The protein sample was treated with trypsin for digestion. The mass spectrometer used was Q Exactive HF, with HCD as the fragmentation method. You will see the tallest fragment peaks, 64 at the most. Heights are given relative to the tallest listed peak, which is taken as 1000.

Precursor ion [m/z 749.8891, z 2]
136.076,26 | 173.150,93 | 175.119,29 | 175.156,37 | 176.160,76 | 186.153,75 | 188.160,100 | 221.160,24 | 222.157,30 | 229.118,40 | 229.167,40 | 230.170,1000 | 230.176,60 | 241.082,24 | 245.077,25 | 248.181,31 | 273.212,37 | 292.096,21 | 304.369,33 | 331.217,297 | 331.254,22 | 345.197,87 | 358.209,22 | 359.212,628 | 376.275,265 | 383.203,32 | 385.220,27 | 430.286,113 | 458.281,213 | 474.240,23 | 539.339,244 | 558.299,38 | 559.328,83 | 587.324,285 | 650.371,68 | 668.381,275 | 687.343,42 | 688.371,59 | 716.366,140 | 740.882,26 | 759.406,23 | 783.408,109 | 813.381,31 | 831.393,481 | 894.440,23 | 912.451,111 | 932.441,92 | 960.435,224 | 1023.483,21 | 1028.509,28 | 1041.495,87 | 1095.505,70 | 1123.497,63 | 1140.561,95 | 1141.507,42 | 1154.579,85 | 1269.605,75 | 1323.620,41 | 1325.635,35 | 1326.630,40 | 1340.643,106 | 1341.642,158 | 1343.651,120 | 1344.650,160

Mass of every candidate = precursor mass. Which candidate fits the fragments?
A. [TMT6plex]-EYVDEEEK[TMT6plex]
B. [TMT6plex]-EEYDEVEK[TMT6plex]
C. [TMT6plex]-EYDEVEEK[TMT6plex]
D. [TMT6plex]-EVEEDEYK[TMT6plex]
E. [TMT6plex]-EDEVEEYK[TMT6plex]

D, sequence [TMT6plex]-EVEEDEYK[TMT6plex]. How many b and y ions match? 4 for A, 4 for B, 4 for C, 14 for D and 9 for E.

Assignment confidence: 0.99
Peak labels:
136.076  imm(Y)
229.118  VE internal
230.170  intact tag
245.077  ED internal
331.217  a1
359.212  b1
376.275  y1
383.203  y4-18^2
430.286  a2
458.281  b2
539.339  y2
559.328  a3
587.324  b3
650.371  y3-18
668.381  y3
688.371  a4
716.366  b4
740.882  p-18^2
783.408  y4
813.381  b5-18
831.393  b5
894.440  y5-18
912.451  y5
932.441  a6
960.435  b6
1023.483  y6-18
1041.495  y6
1095.505  a7
1123.497  b7
1140.561  y7